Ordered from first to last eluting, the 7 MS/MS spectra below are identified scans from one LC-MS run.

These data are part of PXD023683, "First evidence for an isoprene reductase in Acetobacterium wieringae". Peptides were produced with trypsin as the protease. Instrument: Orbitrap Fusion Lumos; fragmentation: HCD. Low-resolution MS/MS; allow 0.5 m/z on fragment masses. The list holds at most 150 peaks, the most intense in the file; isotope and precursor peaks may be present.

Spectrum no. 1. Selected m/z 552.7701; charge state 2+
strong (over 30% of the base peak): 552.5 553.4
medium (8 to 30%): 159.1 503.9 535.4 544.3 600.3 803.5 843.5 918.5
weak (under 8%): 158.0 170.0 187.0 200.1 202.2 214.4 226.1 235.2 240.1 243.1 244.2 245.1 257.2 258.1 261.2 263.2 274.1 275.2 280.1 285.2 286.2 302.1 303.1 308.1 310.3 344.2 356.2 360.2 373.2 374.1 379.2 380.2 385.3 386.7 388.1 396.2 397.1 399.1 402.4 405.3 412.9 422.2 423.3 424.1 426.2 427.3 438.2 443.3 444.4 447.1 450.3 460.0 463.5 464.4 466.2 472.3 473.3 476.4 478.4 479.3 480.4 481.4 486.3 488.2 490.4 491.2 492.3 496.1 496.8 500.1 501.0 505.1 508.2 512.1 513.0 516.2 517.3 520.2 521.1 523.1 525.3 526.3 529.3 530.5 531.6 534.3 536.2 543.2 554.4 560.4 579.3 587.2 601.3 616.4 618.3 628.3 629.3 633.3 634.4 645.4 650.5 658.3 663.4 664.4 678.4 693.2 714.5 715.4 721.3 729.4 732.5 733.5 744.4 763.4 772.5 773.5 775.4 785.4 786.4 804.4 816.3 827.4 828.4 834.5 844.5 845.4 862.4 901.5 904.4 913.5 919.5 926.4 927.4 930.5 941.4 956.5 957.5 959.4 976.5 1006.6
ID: WDAVEKDNK
Assignment confidence: 0.99
Other contenders: n/a
Identified fragments: 261.2 (y2), 274.1 (a2), 302.1 (b2), 373.2 (b3), 374.1 (b3 13C), 472.3 (b4), 486.3 (y4-H2O), 633.3 (y5), 634.4 (y5 13C), 714.5 (y6-H2O), 715.4 (y6-NH3), 729.4 (b6), 732.5 (y6), 733.5 (y6 13C), 785.4 (y7-H2O), 786.4 (y7-NH3), 803.5 (y7), 804.4 (y7 13C), 827.4 (b7-NH3), 901.5 (y8-NH3), 918.5 (y8), 941.4 (b8-NH3)

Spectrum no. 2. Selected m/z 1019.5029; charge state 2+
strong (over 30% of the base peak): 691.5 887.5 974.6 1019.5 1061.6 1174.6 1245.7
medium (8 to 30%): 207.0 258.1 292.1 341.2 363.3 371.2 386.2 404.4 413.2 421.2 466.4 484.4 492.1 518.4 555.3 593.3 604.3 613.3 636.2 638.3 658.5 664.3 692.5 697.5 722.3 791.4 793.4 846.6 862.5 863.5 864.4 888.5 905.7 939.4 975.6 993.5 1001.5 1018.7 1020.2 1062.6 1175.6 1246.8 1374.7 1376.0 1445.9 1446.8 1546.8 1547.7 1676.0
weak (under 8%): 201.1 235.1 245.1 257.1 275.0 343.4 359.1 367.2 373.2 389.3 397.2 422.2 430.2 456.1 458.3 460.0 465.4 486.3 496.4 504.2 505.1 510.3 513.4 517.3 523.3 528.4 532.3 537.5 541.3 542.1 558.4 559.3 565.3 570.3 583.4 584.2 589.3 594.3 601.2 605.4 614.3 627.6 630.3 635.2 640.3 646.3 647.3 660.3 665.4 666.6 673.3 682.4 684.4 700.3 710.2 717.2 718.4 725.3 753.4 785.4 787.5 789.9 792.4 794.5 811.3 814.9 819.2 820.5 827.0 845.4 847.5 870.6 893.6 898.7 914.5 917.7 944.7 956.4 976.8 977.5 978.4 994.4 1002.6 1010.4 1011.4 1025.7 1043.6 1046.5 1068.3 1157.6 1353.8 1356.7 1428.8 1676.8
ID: AYQETAEAISSPVSSLEQK
Assignment confidence: 0.99
Other contenders: n/a
Identified fragments: 235.1 (b2), 257.1 (y2-H2O), 363.3 (b3), 404.4 (y3), 492.1 (b4), 517.3 (y4), 565.3 (a5), 593.3 (b5), 594.3 (b5 13C), 604.3 (y5), 605.4 (y5 13C), 646.3 (b6-H2O), 664.3 (b6), 665.4 (b6 13C), 673.3 (y6-H2O), 691.5 (y6), 692.5 (y6 13C), 793.4 (b7), 794.5 (b7 13C), 864.4 (b8), 870.6 (y8-NH3), 887.5 (y8), 888.5 (y8 13C), 974.6 (y9), 975.6 (y9 13C), 977.5 (b9), 1043.6 (y10-H2O), 1046.5 (b10-H2O), 1061.6 (y10), 1062.6 (y10 13C), 1174.6 (y11), 1175.6 (y11 13C), 1245.7 (y12), 1246.8 (y12 13C), 1356.7 (y13-H2O), 1374.7 (y13), 1428.8 (y14-NH3), 1445.9 (y14), 1446.8 (y14 13C), 1546.8 (y15), 1547.7 (y15 13C), 1676.0 (y16)

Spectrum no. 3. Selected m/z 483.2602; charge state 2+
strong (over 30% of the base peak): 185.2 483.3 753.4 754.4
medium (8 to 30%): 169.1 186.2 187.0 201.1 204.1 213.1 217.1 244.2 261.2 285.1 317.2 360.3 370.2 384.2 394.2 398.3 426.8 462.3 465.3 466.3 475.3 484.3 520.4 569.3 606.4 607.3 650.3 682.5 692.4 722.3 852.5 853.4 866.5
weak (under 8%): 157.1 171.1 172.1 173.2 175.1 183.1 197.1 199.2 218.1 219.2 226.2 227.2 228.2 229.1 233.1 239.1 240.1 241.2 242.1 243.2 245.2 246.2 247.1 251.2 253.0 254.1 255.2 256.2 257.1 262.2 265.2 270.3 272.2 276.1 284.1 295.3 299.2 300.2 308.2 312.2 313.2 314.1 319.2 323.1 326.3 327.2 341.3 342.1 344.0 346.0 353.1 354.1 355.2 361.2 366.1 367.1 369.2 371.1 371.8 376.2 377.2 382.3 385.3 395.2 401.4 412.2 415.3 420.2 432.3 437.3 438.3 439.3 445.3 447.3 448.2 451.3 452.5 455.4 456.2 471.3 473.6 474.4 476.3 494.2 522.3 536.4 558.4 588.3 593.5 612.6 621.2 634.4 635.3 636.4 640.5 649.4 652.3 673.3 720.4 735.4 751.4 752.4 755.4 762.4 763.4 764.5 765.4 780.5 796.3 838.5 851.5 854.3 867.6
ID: VIFMDVGGK
Assignment confidence: 0.99
Other contenders: n/a
Identified fragments: 185.2 (a2), 204.1 (y2), 213.1 (b2), 243.2 (y3-H2O), 244.2 (y3-NH3), 261.2 (y3), 360.3 (b3 or y4), 474.4 (parent-H2O 2+), 475.3 (y5), 476.3 (y5 13C), 606.4 (y6 or b5), 753.4 (y7), 754.4 (y7 13C), 762.4 (b7), 866.5 (y8), 867.6 (y8 13C)

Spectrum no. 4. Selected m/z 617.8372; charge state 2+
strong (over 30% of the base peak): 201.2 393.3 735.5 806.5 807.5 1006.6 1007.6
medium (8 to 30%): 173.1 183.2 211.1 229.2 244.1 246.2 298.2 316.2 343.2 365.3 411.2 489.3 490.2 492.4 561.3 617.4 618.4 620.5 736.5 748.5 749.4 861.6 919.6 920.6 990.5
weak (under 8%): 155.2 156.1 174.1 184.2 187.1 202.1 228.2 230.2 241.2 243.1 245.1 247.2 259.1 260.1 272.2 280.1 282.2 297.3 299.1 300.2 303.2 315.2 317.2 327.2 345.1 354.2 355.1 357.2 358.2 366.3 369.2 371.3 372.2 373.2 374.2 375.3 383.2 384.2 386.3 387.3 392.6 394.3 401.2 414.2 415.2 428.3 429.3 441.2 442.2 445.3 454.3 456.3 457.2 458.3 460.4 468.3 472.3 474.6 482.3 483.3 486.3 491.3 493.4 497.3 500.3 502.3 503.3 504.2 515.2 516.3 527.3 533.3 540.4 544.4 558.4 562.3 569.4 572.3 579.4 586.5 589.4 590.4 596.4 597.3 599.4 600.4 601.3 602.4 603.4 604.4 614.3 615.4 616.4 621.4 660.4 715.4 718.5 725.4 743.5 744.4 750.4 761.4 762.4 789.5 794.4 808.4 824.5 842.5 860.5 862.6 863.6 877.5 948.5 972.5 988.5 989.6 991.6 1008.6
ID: EVSLADQVFVK
Assignment confidence: 0.99
Other contenders: n/a
Identified fragments: 201.2 (a2), 211.1 (b2-H2O), 228.2 (y2-H2O), 229.2 (b2), 246.2 (y2), 298.2 (b3-H2O), 316.2 (b3), 375.3 (y3-H2O), 393.3 (y3), 394.3 (y3 13C), 401.2 (a4), 411.2 (b4-H2O), 429.3 (b4), 482.3 (b5-H2O), 483.3 (b5-H2O 13C), 492.4 (y4), 493.4 (y4 13C), 500.3 (b5), 597.3 (b6-H2O), 620.5 (y5), 621.4 (y5 13C), 725.4 (b7-H2O), 735.5 (y6), 736.5 (y6 13C), 743.5 (b7), 789.5 (y7-NH3), 806.5 (y7), 807.5 (y7 13C), 842.5 (b8), 919.6 (y8), 920.6 (y8 13C), 972.5 (b9-NH3), 988.5 (y9-H2O), 1006.6 (y9), 1007.6 (y9 13C)

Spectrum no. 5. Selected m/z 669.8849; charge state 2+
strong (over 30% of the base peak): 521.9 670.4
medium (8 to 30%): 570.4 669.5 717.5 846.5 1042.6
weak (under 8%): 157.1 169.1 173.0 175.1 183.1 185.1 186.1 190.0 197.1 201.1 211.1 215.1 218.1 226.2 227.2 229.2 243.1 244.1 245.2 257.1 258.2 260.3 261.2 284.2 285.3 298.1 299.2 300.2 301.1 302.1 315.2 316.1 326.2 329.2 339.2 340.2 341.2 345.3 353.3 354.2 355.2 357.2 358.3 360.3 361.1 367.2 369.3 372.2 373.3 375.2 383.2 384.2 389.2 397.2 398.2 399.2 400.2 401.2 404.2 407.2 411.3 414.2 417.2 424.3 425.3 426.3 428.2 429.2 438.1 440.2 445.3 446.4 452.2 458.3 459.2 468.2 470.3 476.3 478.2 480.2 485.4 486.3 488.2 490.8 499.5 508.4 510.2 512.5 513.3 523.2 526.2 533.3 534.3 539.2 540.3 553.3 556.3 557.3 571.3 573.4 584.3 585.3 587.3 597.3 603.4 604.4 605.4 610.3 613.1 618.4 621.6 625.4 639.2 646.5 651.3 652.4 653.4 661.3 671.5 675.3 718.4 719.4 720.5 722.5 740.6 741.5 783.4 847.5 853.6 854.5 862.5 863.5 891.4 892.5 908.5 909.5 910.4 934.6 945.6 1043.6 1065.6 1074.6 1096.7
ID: IENELGIPIVNK
Assignment confidence: 0.90
Other contenders: n/a
Identified fragments: 215.1 (a2), 329.2 (a3), 339.2 (b3-H2O), 357.2 (b3), 360.3 (y3), 458.3 (a4), 468.2 (b4-H2O), 486.3 (b4), 570.4 (y5), 740.6 (y7), 741.5 (y7 13C), 853.6 (y8), 1096.7 (y10)

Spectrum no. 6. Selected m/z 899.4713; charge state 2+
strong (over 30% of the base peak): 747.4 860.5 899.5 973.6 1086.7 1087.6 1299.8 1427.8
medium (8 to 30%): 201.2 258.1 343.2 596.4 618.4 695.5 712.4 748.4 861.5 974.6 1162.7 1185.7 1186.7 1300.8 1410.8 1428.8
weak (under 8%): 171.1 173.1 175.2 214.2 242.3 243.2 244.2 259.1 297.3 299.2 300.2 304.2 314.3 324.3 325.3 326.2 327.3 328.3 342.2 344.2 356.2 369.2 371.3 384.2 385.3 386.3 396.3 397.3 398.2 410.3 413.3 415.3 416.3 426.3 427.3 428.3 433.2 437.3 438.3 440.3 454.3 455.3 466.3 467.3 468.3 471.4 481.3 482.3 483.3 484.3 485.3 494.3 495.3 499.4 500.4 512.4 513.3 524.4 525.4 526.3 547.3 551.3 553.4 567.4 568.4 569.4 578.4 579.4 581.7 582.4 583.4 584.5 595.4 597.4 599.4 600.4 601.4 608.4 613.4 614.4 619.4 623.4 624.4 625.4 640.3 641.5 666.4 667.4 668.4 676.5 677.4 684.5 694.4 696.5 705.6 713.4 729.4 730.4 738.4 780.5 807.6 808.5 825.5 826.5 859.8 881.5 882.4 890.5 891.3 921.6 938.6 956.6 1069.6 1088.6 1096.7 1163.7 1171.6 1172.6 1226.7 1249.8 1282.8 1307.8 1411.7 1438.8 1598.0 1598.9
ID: AEGIQNVILIEANEER
Assignment confidence: 0.99
Other contenders: n/a
Identified fragments: 173.1 (a2), 175.2 (y1), 201.2 (b2), 258.1 (b3), 304.2 (y2), 343.2 (a4), 371.3 (b4), 415.3 (y3-H2O), 433.2 (y3), 471.4 (a5), 481.3 (b5-H2O), 482.3 (b5-NH3), 499.4 (b5), 547.3 (y4), 595.4 (b6-H2O), 596.4 (b6-NH3), 597.4 (b6-NH3 13C), 613.4 (b6), 614.4 (b6 13C), 618.4 (y5), 619.4 (y5 13C), 684.5 (a7), 694.4 (b7-H2O), 695.5 (b7-NH3), 696.5 (b7-NH3 13C), 712.4 (b7), 713.4 (b7 13C), 747.4 (y6), 748.4 (y6 13C), 807.6 (b8-H2O), 808.5 (b8-NH3), 825.5 (b8), 826.5 (b8 13C), 860.5 (y7), 861.5 (y7 13C), 921.6 (b9-NH3), 938.6 (b9), 973.6 (y8), 974.6 (y8 13C), 1069.6 (y9-NH3), 1086.7 (y9), 1087.6 (y9 13C), 1162.7 (b11-H2O), 1185.7 (y10), 1186.7 (y10 13C), 1282.8 (y11-NH3), 1299.8 (y11), 1300.8 (y11 13C), 1410.8 (y12-NH3), 1411.7 (y12-NH3 13C), 1427.8 (y12), 1428.8 (y12 13C), 1598.0 (y14), 1598.9 (y14 13C)

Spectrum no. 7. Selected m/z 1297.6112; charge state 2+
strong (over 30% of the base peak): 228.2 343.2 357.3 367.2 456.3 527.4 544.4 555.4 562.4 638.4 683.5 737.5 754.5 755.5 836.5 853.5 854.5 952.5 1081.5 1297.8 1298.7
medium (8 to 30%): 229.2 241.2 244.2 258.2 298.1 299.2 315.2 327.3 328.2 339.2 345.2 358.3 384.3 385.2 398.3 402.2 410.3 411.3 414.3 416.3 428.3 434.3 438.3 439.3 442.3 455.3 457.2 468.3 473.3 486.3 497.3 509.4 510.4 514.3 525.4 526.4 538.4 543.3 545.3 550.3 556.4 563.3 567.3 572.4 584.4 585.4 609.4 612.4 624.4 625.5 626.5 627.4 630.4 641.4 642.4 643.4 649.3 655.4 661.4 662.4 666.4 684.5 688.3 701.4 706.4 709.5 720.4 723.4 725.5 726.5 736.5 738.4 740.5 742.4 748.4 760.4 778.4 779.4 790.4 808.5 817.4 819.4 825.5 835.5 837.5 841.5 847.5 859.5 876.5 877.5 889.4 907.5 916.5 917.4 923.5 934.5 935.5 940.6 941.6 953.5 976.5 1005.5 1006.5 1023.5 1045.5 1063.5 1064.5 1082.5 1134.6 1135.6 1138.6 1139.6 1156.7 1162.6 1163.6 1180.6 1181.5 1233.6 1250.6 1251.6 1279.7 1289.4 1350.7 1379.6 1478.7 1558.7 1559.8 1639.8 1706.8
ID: LNEVVQAVSSEGTDEFVEVQEGSAA
Assignment confidence: 0.99
Other contenders: n/a
Identified fragments: 228.2 (b2), 339.2 (b3-H2O), 357.3 (b3), 358.3 (b3 13C), 416.3 (y5-H2O), 428.3 (a4), 434.3 (y5), 438.3 (b4-H2O), 456.3 (b4), 457.2 (b4 13C), 527.4 (a5), 538.4 (b5-NH3), 544.4 (y6-H2O), 555.4 (b5), 556.4 (b5 13C), 562.4 (y6), 563.3 (y6 13C), 643.4 (y7-H2O), 661.4 (y7), 662.4 (y7 13C), 666.4 (b6-NH3), 683.5 (b6), 684.5 (b6 13C), 726.5 (a7), 736.5 (b7-H2O), 737.5 (b7-NH3), 738.4 (b7-NH3 13C), 754.5 (b7), 755.5 (b7 13C), 790.4 (y8), 835.5 (b8-H2O), 836.5 (b8-NH3), 837.5 (b8-NH3 13C), 853.5 (b8), 854.5 (b8 13C), 889.4 (y9), 923.5 (b9-NH3), 940.6 (b9), 941.6 (b9 13C), 1138.6 (b11-H2O), 1156.7 (b11), 1558.7 (b15), 1559.8 (b15 13C)